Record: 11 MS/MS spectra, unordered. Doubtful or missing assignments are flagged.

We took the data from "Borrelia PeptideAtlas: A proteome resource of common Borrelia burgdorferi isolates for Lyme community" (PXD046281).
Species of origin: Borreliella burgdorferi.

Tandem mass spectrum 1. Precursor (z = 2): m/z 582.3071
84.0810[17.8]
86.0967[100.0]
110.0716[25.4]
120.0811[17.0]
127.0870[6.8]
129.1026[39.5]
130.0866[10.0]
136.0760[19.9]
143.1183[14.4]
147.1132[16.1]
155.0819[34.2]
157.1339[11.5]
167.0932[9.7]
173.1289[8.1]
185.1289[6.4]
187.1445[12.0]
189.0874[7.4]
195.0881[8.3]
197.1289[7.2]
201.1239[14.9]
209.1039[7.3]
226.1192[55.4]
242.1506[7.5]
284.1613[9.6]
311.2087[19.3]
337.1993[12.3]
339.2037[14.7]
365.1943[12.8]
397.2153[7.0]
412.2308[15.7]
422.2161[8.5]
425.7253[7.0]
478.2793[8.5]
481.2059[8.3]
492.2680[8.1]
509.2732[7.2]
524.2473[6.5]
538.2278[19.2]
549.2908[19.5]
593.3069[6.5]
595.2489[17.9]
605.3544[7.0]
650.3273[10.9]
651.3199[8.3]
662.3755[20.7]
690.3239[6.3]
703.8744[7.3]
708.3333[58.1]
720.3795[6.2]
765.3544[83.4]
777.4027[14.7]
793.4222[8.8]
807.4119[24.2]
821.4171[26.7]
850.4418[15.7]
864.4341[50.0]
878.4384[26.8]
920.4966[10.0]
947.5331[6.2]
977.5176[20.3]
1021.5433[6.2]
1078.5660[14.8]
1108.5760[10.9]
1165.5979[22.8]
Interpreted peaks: none
Peptide matches: unknown

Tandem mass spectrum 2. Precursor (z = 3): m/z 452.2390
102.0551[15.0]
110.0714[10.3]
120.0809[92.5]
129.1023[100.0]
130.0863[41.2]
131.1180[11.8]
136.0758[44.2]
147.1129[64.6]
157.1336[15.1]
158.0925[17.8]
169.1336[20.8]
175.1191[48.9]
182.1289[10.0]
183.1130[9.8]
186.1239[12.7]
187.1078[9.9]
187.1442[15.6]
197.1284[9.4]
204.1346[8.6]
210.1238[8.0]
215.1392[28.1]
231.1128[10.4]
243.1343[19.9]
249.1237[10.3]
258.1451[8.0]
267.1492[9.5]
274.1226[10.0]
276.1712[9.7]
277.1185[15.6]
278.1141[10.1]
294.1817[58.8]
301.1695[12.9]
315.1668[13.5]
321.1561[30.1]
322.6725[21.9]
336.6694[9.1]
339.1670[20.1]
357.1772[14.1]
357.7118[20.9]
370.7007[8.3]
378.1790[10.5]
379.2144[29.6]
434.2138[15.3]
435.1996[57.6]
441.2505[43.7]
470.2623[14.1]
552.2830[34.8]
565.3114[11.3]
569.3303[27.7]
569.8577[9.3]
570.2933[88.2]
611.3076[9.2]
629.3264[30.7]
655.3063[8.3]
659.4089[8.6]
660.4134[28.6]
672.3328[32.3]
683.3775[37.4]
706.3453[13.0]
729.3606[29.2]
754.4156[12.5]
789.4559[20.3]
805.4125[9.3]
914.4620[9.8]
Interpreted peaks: 129.1023 y1-H2O, 120.0809 Imm-F, 570.2933 y4, 147.1129 y1, 294.1817 y2, 441.2505 y3, 130.0863 y1-NH3, 683.3775 y5, 552.2830 y4-H2O, 102.0551 Imm-E, 754.4156 y6, 276.1712 y2-H2O, 210.1238 b2-H2O
Peptide matches:
* [+42.0106]-GKKDEAIEFFK picked at isotope +1 (high, 90%)
Monoisotopic mass: 1352.6976 Da | Explained intensity: 40% | Bond coverage: 6 of 10

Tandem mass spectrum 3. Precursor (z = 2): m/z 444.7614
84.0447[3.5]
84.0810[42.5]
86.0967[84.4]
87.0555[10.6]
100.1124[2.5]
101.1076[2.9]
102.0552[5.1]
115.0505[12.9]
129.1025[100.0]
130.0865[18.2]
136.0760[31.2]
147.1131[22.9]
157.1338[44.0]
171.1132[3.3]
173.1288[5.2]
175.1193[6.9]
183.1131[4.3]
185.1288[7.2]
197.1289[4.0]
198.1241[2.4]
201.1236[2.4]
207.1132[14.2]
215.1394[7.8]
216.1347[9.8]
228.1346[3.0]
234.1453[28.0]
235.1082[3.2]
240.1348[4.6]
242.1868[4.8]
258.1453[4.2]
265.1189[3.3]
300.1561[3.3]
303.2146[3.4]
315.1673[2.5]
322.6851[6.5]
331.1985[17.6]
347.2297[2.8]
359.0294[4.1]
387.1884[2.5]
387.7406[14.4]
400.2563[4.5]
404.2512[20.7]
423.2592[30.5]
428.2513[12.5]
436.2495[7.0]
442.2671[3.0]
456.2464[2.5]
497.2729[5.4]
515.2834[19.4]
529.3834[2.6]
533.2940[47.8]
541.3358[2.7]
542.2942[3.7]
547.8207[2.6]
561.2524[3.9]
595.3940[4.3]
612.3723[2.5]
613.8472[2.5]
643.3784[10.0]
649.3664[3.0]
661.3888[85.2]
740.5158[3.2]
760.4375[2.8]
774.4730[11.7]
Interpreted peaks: 129.1025 y1-H2O, 661.3888 y6, 86.0967 Imm-L/I, 533.2940 y5, 84.0810 Imm-K-NH3, 234.1453 y2, 147.1131 y1, 404.2512 y4, 515.2834 y5-H2O, 130.0865 y1-NH3, 331.1985 y6 2+, 387.7406 y7 2+, 428.2513 internal IKEG, 774.4730 y7, 643.3784 y6-H2O, 216.1347 y2-H2O, 322.6851 y6-NH3 2+, 173.1288 internal LS-CO, 102.0552 Imm-E, 242.1868 internal IK, 183.1131 internal LS-H2O, 258.1453 y5-H2O 2+, 84.0447 Imm-E-H2O, 300.1561 internal EGL, 171.1132 internal GL, 101.1076 Imm-K, 347.2297 y3, 315.1673 internal KEG, 387.1884 internal EGLS, 201.1236 internal LS
Peptide matches:
* [+42.0106]-AIKEGLSK picked at isotope +1 (high, 90%)
Monoisotopic mass: 886.5124 Da | Explained intensity: 70% | Bond coverage: 7 of 7

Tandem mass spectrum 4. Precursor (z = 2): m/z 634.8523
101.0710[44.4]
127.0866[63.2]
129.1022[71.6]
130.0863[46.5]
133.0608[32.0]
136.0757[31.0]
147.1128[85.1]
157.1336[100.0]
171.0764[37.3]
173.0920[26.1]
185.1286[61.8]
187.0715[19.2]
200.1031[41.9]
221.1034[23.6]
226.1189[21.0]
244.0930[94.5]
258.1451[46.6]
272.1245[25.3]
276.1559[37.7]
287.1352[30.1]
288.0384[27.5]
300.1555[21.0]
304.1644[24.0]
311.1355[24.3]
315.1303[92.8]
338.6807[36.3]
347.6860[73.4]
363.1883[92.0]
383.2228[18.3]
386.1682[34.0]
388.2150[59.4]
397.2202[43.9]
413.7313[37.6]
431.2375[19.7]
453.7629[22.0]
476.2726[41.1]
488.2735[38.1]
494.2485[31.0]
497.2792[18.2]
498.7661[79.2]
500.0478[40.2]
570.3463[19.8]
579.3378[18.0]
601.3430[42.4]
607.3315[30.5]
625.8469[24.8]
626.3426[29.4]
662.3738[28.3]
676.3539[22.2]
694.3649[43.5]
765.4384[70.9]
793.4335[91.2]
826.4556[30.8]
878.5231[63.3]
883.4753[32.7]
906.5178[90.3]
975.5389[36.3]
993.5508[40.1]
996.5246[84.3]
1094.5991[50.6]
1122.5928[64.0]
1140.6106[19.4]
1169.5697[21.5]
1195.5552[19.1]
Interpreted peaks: none
Peptide matches: unassigned

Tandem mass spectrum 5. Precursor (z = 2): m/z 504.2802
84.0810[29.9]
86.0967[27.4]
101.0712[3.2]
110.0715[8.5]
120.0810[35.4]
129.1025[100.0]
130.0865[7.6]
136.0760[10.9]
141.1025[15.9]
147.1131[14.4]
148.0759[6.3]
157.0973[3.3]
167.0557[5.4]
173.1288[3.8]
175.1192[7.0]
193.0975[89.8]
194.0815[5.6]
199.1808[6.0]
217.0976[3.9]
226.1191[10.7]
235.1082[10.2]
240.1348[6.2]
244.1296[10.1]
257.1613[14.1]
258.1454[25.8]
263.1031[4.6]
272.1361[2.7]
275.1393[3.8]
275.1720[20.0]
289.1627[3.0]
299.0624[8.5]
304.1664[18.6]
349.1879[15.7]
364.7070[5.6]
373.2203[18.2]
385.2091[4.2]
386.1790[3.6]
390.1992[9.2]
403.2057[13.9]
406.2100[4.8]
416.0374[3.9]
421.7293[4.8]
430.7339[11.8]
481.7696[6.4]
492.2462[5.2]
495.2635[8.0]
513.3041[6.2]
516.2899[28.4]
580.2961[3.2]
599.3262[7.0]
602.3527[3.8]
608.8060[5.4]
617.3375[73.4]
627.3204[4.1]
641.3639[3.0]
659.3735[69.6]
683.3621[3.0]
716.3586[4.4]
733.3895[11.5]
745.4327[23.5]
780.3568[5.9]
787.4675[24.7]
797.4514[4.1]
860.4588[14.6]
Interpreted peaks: none
Peptide matches: unassigned

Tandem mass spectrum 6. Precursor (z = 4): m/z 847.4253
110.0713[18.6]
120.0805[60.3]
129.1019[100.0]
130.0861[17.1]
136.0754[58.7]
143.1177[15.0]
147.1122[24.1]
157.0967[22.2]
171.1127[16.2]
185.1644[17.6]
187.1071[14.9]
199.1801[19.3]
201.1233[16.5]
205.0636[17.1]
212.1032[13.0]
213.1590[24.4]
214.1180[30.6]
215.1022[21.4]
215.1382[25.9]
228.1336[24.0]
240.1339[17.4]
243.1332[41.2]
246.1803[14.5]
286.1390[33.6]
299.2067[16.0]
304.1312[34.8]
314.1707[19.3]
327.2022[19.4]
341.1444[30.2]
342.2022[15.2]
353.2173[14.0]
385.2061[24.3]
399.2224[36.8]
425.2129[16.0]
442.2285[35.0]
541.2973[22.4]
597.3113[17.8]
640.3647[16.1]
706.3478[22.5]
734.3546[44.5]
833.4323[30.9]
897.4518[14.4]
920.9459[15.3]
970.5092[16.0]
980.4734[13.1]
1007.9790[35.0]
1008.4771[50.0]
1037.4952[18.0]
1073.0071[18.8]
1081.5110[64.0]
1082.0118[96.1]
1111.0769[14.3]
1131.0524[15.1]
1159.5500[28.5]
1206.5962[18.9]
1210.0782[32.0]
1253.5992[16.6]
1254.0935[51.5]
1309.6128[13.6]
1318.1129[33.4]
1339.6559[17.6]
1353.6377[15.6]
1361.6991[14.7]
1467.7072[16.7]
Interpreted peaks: none
Peptide matches: unknown

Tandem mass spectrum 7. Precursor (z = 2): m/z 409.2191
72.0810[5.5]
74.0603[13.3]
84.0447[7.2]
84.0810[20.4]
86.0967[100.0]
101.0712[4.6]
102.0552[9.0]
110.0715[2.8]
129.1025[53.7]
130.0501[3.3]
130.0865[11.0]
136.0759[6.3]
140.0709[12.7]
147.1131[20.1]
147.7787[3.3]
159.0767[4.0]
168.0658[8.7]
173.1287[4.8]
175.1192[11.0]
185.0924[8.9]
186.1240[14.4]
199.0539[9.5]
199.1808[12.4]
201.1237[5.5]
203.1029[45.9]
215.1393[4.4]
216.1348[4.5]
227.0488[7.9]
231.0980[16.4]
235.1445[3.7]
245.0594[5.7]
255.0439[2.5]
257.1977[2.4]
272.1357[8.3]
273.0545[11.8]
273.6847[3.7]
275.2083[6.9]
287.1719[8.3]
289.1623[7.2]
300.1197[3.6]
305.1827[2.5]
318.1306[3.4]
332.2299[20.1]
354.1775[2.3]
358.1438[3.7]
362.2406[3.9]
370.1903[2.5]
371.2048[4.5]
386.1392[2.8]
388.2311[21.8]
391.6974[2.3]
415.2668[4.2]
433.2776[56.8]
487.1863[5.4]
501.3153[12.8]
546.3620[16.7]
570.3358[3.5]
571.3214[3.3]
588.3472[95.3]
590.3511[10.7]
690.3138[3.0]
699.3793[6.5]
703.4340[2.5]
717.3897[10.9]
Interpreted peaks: 86.0967 Imm-L/I, 388.2311 y3, 74.0603 Imm-T, 501.3153 y4, 175.1192 y1, 717.3897 y6, 272.1357 y2-NH3, 289.1623 y2, 699.3793 y6-H2O, 72.0810 Imm-V, 371.2048 y3-NH3
Peptide matches:
* [+42.0106]-GDTLVNR picked at isotope +1 (high, 90%)
Monoisotopic mass: 815.4137 Da | Explained intensity: 25% | Bond coverage: 5 of 6

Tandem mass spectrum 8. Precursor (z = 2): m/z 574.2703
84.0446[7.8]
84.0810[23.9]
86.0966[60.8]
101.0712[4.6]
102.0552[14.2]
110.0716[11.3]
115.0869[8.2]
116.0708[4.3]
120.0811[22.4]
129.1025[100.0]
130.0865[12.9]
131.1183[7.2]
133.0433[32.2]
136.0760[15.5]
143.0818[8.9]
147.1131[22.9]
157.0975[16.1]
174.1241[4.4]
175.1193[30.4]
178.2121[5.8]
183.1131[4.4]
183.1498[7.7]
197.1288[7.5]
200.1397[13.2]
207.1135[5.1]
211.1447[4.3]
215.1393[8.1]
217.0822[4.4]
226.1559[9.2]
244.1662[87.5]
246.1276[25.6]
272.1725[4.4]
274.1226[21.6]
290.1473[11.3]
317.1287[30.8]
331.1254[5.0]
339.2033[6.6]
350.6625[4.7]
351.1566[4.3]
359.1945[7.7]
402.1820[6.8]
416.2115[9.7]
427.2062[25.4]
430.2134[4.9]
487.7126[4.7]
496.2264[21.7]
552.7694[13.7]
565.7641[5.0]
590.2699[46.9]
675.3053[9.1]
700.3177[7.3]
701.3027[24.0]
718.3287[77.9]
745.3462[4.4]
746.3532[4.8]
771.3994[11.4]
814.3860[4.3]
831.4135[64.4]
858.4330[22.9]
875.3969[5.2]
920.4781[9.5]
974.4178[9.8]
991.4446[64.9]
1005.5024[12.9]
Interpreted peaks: 718.3287 y5, 991.4446 y7, 831.4135 y6, 86.0966 Imm-L/I, 590.2699 y4, 133.0433 Imm-C(cam), 175.1193 y1, 246.1276 internal C[+57.0215]I-CO, 427.2062 y3, 701.3027 y5-NH3, 496.2264 y7 2+, 274.1226 internal C[+57.0215]I, 136.0760 Imm-Y, 290.1473 y2, 110.0716 Imm-H, 974.4178 y7-NH3, 416.2115 y6 2+, 84.0446 Imm-Q-NH3, 700.3177 y5-H2O, 402.1820 internal C[+57.0215]IQ, 487.7126 y7-NH3 2+, 350.6625 y5-H2O 2+, 101.0712 Imm-Q, 351.1566 y5-NH3 2+, 814.3860 y6-NH3
Peptide matches:
* [+42.0106]-IC[+57.0215]IQYHDR picked at isotope +1 (high, 90%)
Monoisotopic mass: 1145.5288 Da | Explained intensity: 52% | Bond coverage: 7 of 7

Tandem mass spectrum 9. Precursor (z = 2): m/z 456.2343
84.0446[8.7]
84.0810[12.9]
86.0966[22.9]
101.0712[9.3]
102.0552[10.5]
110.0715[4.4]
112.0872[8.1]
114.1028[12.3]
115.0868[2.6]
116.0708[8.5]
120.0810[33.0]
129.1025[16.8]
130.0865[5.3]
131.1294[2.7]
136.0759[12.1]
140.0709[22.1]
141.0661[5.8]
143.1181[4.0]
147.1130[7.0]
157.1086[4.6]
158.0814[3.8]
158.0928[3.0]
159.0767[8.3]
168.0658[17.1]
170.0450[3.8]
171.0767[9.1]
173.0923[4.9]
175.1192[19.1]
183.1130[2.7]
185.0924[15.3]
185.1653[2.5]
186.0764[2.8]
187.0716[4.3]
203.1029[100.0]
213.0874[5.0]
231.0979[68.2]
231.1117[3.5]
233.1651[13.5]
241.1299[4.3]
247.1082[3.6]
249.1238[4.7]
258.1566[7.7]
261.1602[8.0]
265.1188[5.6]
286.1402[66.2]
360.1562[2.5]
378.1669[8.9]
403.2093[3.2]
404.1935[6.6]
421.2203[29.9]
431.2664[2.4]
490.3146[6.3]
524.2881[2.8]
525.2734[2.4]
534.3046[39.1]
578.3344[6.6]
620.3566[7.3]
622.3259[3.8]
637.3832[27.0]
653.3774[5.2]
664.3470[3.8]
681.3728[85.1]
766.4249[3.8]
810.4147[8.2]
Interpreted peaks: 681.3728 b5, 231.0979 y2, 534.3046 b4, 120.0810 Imm-F, 421.2203 b3, 86.0966 Imm-L/I, 101.0712 Imm-Q, 171.0767 b1, 378.1669 y3, 84.0446 Imm-Q-NH3, 116.0708 y1, 404.1935 b3-NH3, 653.3774 a5, 213.0874 y2-H2O, 110.0715 Imm-H, 664.3470 b5-NH3, 403.2093 b3-H2O, 360.1562 y3-H2O
Peptide matches:
* [+42.0106]-QLHIFDP (low, 40%)
* [+42.0106]-QLIHFDP (very low, 35%)
These differ by one swap of neighbours.

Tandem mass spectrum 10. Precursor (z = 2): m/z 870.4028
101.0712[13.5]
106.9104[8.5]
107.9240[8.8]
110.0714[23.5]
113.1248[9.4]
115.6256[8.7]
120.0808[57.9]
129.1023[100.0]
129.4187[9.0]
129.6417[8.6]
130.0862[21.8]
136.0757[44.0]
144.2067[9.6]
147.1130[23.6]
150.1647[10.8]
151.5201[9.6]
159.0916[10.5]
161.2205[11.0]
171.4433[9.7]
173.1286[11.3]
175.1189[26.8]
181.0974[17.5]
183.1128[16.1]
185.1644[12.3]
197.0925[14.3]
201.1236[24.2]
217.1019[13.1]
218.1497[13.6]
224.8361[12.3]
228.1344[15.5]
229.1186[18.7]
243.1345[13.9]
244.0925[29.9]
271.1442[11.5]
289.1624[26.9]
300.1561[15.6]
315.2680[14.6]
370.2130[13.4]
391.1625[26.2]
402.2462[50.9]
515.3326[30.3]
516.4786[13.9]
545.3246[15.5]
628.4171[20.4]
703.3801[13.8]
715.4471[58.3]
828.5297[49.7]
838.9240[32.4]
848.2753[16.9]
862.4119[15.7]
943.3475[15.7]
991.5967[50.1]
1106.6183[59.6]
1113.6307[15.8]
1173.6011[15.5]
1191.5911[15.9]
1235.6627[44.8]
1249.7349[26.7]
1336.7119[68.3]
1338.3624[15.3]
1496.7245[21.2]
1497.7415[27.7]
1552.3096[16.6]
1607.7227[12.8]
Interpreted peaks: none
Peptide matches: no peptide assigned

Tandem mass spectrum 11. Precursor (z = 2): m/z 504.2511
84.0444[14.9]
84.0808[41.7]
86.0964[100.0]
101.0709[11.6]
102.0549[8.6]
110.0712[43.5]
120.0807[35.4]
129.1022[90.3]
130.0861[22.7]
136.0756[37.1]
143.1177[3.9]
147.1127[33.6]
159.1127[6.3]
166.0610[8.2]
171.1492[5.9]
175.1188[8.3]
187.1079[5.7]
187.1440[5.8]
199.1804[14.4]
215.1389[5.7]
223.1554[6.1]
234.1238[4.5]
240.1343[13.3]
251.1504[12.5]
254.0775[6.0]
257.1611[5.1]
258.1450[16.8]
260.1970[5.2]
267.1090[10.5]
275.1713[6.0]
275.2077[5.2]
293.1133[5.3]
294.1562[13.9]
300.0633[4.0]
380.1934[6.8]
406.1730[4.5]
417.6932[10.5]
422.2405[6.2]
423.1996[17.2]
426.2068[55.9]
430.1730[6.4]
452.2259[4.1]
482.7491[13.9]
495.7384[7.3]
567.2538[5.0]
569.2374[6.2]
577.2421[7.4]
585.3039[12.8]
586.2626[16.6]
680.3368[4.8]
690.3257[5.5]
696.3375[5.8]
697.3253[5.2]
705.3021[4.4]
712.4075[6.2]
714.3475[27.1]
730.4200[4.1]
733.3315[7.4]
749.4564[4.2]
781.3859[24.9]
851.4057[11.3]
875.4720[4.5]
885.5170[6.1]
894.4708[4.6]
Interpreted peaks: 86.0964 Imm-L/I, 129.1022 y1-H2O, 426.2068 y6 2+, 110.0712 Imm-H, 84.0808 Imm-K-NH3, 136.0756 Imm-Y, 120.0807 Imm-F, 147.1127 y1, 714.3475 y5, 130.0861 y1-NH3, 258.1450 y2-NH3, 84.0444 Imm-E-H2O, 585.3039 y4, 101.0709 Imm-Q, 851.4057 y6, 417.6932 y6-NH3 2+, 267.1090 internal HE, 102.0549 Imm-E, 577.2421 internal HEYF, 430.1730 internal HEY, 422.2405 y3, 275.1713 y2, 696.3375 y5-H2O, 293.1133 internal EY, 697.3253 y5-NH3, 257.1611 y2-H2O, 567.2538 b4-H2O
Peptide matches:
* [+42.0106]-IHEYFQK picked at isotope +1 (high, 90%)
Monoisotopic mass: 1005.4920 Da | Explained intensity: 69% | Bond coverage: 6 of 6